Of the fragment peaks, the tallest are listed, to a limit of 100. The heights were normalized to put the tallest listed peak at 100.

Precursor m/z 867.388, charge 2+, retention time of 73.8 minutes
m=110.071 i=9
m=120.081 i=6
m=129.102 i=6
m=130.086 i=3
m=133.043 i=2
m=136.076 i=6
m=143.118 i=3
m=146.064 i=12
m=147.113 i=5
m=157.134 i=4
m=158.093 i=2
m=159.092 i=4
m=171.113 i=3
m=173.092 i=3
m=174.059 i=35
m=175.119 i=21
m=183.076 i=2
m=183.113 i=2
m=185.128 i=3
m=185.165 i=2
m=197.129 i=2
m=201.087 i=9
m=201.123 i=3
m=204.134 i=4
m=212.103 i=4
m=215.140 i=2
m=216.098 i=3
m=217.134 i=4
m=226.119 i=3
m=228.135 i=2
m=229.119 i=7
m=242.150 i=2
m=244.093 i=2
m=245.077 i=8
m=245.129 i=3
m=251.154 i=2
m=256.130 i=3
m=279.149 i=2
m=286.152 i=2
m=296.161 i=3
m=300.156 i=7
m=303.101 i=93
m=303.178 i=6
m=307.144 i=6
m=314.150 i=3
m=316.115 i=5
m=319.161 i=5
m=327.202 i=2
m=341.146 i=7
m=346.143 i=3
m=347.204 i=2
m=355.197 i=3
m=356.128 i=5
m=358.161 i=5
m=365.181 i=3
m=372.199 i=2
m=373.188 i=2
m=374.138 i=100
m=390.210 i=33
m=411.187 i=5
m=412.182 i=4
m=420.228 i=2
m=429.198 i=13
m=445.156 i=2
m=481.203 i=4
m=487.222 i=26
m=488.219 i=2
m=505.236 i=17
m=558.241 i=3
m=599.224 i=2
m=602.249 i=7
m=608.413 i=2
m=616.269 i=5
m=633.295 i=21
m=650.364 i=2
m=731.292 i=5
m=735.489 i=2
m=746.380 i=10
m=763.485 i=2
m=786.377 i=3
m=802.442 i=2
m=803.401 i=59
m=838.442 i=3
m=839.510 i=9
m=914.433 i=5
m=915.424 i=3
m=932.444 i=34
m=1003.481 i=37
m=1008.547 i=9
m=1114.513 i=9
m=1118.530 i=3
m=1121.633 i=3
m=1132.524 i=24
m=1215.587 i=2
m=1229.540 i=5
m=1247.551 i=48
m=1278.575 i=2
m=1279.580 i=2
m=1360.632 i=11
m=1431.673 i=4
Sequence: [+42.0106]-MEALDEAEGLQDSQR
Match confidence: 0.99
Modifications: acetylation on the N-terminus
Matched intensity: 80%
Bond coverage: 14 of 14
Species: Homo sapiens
Observed mass: 1732.761 Da
Residues the ladder does not order: none
Assigned peaks: 175.119 = y_1+; 303.178 = y_2+; 390.210 = y_3+; 505.236 = y_4+; 633.295 = y_5+; 746.380 = y_6+; 803.401 = y_7+; 932.444 = y_8+; 1003.481 = y_9+; 1132.524 = y_10+; 1247.551 = y_11+; 1360.632 = y_12+; 1431.673 = y_13+; 174.059 = b_1+; 303.101 = b_2+; 374.138 = b_3+; 487.222 = b_4+; 602.249 = b_5+; 731.292 = b_6+; 1229.540 = b_11+; 158.093 = y_1-NH3+; 286.152 = y_2-NH3+; 372.199 = y_3-H2O+; 373.188 = y_3-NH3+; 616.269 = y_5-NH3+; 786.377 = y_7-NH3+; 914.433 = y_8-H2O+; 915.424 = y_8-NH3+; 1114.513 = y_10-H2O+; 356.128 = b_3-H2O+; 146.064 = a_1+; 346.143 = a_3+; 143.118 = internal GL-CO; 157.134 = internal AL-CO; 171.113 = internal GL; 173.092 = internal EA-CO; 183.076 = internal EA-H2O; 185.128 = internal AL; 201.087 = internal EA; 201.123 = internal LD-CO; 216.098 = internal SQ; 229.119 = internal LD; 242.150 = internal LQ; 244.093 = internal QD; 245.077 = internal DE; 300.156 = internal ALD; 316.115 = internal DEA; 358.161 = internal LDE; 429.198 = internal EALD; 445.156 = internal DEAE

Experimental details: This sample is of Homo sapiens origin. Sample conditions: clinical group: histologically normal; time: adult; material: frontal cortex; extract: basic reversed-phase peptide fractionation; method: basic reversed-phase fractionation, LTQ Orbitrap Elite; fraction: 17. The fragmentation method was HCD.